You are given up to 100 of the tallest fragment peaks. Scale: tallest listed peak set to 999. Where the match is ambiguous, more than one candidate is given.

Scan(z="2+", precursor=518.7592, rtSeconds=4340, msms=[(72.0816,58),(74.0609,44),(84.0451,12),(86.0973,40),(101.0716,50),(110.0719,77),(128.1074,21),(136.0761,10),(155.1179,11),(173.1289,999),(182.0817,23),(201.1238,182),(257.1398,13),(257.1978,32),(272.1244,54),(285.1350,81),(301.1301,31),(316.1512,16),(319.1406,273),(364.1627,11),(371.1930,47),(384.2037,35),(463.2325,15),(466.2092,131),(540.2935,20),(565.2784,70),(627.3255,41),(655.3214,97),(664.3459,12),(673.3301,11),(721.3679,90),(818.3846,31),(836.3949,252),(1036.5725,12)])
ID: TVDGVVFHY
Chance of being right: 0.99
Alternative assignments: none close
Elemental formula: C49H69N11O14 | Theoretical neutral mass: 1035.5025 Da | Error: +1.3 ppm | Intensity explained: 87% | Protein: Versican core protein (VCAN, P13611) | Position in protein: 146-154 | Taxon: Homo sapiens
Annotated peaks:
V immonium: 72.0816
a1: 74.0609
H immonium: 110.0719
Y immonium: 136.0761
a2: 173.1289
y1: 182.0817
b2: 201.1238
int. FH-CO: 257.1398
int. VDG: 272.1244
int. FH: 285.1350
y2-H2O: 301.1301
b3: 316.1512
y2: 319.1406
int. VDGV: 371.1930
int. VFH: 384.2037
y3: 466.2092
y4: 565.2784
y5: 664.3459
y6: 721.3679
y7-H2O: 818.3846
y7: 836.3949

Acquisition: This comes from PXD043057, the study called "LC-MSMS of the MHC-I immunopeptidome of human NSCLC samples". Derived from Homo sapiens. The peptides were not produced by a protease digestion step. Source instrument: orbitrap.